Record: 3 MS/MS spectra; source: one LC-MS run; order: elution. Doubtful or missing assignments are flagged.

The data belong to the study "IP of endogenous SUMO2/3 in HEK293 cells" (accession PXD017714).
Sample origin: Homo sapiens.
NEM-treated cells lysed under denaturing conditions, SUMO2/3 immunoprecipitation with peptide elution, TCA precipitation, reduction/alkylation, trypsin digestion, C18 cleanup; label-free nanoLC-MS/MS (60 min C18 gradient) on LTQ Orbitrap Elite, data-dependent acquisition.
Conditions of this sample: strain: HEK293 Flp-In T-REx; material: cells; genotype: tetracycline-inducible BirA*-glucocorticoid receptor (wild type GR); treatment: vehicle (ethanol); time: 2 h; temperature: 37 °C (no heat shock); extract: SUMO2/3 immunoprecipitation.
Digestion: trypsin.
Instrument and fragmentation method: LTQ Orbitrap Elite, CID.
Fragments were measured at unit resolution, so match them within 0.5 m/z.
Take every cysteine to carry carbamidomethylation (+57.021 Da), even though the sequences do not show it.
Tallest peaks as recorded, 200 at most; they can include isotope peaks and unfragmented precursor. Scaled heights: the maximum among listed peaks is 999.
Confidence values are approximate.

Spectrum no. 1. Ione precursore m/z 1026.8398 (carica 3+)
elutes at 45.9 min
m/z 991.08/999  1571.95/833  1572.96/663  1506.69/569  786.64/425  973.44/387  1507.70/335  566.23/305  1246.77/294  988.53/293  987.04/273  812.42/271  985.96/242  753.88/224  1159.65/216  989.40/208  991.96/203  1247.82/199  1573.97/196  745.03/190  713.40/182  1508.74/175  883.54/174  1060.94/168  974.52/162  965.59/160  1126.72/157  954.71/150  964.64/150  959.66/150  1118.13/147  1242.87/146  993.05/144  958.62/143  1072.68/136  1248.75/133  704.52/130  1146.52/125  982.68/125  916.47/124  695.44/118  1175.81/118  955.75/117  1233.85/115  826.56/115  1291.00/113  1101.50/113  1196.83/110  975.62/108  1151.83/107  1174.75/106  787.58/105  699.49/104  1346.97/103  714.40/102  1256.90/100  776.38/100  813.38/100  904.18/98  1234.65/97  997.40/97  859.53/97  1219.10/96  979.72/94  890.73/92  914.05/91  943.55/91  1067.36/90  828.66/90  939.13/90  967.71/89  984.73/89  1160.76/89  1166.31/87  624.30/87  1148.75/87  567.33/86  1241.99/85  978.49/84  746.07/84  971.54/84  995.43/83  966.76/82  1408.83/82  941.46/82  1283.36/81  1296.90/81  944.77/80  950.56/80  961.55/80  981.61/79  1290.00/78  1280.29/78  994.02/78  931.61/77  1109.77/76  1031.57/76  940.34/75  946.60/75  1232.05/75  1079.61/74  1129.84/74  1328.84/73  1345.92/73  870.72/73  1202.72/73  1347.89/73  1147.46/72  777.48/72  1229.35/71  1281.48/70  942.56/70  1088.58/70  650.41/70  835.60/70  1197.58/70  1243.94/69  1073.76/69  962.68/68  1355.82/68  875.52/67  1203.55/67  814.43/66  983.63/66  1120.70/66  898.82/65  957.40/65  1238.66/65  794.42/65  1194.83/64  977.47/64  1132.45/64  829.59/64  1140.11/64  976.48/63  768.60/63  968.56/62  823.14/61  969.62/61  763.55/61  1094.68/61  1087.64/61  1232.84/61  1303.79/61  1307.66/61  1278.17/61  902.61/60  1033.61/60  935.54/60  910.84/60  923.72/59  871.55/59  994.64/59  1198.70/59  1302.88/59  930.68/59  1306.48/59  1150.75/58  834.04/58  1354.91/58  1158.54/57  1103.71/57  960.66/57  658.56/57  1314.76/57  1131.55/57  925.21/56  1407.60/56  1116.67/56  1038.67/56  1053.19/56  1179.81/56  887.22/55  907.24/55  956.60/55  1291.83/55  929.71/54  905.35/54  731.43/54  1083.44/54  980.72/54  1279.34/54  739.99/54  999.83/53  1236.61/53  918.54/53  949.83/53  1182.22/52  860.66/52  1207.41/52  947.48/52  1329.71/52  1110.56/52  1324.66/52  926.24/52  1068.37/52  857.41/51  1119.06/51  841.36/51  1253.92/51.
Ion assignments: 1571.95 y14; 1572.96 y14 isotope; 786.64 y14++; 973.44 y8; 566.23 y5; 1246.77 y11; 1159.65 y10; 1247.82 y11 isotope; 713.40 y6; 974.52 y8 isotope; 1072.68 y9; 695.44 y6-H2O; 826.56 y7; 1151.83 y20++; 714.40 y6 isotope; 1160.76 y10 isotope; 567.33 y5 isotope; 1073.76 y9 isotope
Shortlist:
  RDCGCKPCICTVPEVSSVFIFPPKPK, 0.90
Chemical formula: C135H216N36O38S4
Bonds covered: 9 of 25
Order not shown by the fragments: R1-K6, P7-V12, P13-V15, P22-K26

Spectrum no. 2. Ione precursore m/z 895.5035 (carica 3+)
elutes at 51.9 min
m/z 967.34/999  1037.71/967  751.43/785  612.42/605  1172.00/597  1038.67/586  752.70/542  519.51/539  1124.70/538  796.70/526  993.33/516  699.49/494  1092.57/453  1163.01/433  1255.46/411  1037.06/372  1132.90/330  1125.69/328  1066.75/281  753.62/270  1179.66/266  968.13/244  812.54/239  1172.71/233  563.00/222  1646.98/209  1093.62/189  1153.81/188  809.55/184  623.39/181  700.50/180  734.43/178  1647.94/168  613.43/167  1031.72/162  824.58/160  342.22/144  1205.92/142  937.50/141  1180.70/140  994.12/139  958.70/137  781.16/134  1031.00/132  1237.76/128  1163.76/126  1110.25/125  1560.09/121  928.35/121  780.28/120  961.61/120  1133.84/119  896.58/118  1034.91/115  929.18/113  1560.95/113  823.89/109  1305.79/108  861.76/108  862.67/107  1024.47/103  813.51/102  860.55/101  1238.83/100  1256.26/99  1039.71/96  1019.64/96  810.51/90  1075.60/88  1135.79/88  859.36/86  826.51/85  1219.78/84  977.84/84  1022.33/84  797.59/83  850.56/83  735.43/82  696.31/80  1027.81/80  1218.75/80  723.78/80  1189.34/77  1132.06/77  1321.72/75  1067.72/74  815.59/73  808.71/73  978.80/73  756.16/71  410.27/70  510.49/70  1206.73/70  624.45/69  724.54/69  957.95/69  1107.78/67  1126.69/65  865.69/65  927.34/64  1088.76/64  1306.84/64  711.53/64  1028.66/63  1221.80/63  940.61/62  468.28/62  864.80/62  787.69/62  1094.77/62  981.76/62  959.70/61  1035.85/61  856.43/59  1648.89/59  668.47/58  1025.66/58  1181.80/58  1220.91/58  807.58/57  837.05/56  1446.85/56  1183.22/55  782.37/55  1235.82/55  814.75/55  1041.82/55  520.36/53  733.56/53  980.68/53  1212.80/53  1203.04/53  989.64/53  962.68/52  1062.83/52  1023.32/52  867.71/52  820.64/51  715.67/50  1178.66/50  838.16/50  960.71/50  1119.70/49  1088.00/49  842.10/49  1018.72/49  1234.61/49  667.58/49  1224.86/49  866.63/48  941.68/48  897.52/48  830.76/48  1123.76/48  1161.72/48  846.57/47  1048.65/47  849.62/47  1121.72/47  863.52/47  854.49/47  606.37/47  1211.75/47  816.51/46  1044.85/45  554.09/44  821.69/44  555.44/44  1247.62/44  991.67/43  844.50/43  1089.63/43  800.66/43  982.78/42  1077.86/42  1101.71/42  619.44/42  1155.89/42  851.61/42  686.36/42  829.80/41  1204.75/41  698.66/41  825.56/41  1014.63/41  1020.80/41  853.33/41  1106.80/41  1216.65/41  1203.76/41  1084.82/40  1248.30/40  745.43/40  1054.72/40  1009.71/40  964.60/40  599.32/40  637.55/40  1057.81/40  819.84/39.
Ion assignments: 967.34 y18++; 1037.71 y9; 751.43 b7; 612.42 y5; 1172.00 y22++; 1038.67 y9 isotope; 752.70 y14++; 519.51 y9++; 1124.70 y10; 796.70 y15++; 993.33 b19++; 699.49 y6; 1092.57 b10; 1255.46 b24++; 1037.06 b20++; 1125.69 y10 isotope; 1179.66 b11; 812.54 y7; 563.00 y10++; 1646.98 b16; 1093.62 b10 isotope; 623.39 b6; 700.50 y6 isotope; 734.43 b7-NH3; 1647.94 b16 isotope; 613.43 y5 isotope; 342.22 b3; 1205.92 b23++; 1180.70 b11 isotope; 1031.00 y19++; 1237.76 y11; 961.61 b9; 813.51 y7 isotope; 1238.83 y11 isotope; 1019.64 y9-H2O; 1075.60 b10-NH3; 1219.78 y11-H2O; 735.43 b7-NH3 isotope; 624.45 b6 isotope; 940.61 y8; 1220.91 y11-H2O isotope; 1446.85 b14; 962.68 b9 isotope; 941.68 y8 isotope; 606.37 b6-NH3; 1020.80 y9-H2O isotope
Shortlist:
  NQVPALQPIMSPGLLSPQLSPQLVR isolated at M+1, 0.85
Chemical formula: C120H203N33O34S
Bonds covered: 15 of 24
Protein: DNA-binding protein SATB2 (SATB2, Q9UPW6)
Order not shown by the fragments: N1-V3, P4-L6, P8-I9, P12-L14, P21-L23

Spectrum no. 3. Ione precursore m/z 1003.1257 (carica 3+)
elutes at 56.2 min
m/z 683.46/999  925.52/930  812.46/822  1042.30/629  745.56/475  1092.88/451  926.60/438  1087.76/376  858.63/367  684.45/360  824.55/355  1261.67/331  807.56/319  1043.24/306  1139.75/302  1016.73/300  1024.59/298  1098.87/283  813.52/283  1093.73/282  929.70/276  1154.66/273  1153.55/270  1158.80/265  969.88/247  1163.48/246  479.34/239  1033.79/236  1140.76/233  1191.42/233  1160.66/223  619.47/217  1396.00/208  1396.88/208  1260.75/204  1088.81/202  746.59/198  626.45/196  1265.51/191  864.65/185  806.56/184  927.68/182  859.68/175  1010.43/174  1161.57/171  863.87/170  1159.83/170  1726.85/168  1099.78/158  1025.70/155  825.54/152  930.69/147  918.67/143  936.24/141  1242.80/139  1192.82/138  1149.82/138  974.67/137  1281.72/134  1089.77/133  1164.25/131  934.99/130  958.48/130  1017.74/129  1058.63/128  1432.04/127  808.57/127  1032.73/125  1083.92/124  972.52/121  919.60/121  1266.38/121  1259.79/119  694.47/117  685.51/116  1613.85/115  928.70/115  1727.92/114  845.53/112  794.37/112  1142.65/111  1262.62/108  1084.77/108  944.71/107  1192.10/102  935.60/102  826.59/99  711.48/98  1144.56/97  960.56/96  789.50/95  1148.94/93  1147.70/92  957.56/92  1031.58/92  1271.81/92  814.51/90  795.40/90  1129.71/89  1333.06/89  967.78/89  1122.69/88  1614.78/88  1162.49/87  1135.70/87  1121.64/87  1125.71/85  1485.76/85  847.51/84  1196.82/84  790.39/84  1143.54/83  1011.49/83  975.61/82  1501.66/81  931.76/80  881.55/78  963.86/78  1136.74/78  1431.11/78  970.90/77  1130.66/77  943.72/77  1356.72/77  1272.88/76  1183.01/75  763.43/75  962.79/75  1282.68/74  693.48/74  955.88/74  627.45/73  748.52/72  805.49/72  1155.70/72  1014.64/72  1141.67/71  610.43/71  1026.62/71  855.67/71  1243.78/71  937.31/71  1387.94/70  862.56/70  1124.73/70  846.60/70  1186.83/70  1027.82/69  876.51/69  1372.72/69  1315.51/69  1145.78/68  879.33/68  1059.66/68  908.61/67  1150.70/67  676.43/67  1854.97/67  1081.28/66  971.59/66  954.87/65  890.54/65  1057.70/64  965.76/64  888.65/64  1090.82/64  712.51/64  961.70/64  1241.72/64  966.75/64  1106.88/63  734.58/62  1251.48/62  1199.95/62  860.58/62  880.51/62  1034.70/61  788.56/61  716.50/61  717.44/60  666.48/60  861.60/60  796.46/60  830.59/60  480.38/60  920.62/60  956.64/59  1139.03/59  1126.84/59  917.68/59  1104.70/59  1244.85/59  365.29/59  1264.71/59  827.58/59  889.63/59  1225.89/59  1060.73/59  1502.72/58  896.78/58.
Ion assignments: 683.46 y6; 925.52 y8; 812.46 y7; 1042.30 b19++; 1092.88 y19++; 926.60 y8 isotope; 684.45 y6 isotope; 824.55 b8; 807.56 b15++; 1139.75 b11; 1024.59 y9; 1098.87 b20++; 813.52 y7 isotope; 1153.55 y10; 479.34 y4; 1140.76 b11 isotope; 1396.00 b25++; 626.45 y5; 863.87 b16++; 1726.85 b16; 1025.70 y9 isotope; 825.54 b8 isotope; 1281.72 y11; 934.99 y16++; 1613.85 b15; 1727.92 b16 isotope; 711.48 b7; 1614.78 b15 isotope; 1121.64 b11-H2O; 1485.76 b14; 881.55 b9; 1356.72 b13; 1282.68 y11 isotope; 627.45 y5 isotope; 610.43 b6; 1854.97 b17; 480.38 y4 isotope; 365.29 y3; 1264.71 y11-NH3
Shortlist:
  LDLN[-17.0265]GNTLGEEGCEQLQEVLEGFNM[+15.9949]AK, 0.35
  LDLNGN[-17.0265]TLGEEGCEQLQEVLEGFNM[+15.9949]AK, 0.35
The doubt is over which residue is modified.